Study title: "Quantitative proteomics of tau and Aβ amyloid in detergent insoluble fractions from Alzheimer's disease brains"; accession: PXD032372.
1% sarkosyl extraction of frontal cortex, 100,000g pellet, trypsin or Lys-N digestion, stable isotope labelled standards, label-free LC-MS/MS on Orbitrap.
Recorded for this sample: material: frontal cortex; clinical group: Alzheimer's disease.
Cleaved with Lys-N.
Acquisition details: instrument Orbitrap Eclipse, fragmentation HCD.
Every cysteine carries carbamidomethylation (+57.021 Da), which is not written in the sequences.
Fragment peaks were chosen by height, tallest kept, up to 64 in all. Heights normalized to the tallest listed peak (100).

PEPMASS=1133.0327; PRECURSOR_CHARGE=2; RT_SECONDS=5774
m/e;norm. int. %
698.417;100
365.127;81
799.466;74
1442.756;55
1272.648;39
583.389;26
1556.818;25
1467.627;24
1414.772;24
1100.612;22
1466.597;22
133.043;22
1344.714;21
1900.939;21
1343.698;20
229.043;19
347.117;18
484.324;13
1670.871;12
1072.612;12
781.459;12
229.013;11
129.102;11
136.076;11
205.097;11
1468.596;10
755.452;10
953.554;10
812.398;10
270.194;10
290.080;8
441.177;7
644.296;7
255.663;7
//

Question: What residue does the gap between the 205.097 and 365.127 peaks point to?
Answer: The distance between the peaks is 160.030, which fits the residue mass of cysteine (C) with carbamidomethylation, 160.031.

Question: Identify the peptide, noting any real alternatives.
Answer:
1. RLTIVDTPGFGDAVNNTECW	99%

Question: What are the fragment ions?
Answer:
ion	m/z
y1	205.10
y2	365.13
y13	1466.60
b2	270.19
b4	484.32
b5	583.39
b6	698.42
b7	799.47
b9	953.55
b10	1100.61
b12	1272.65
b13	1343.70
b14	1442.76
b15	1556.82
b16	1670.87
b18	1900.94
y2-H2O	347.12
b7-H2O	781.46
a10	1072.61
a14	1414.77
internal EC	290.08
Imm-C(cam)	133.04

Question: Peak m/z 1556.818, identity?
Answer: The ion b15 gives the peak at m/z 1556.818; it corresponds to the first 15 residues (RLTIVDTPGFGDAVN), charge 1+.

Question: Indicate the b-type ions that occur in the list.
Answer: b2, b4, b5, b6, b7, b9, b10, b12, b13, b14, b15, b16 and b18.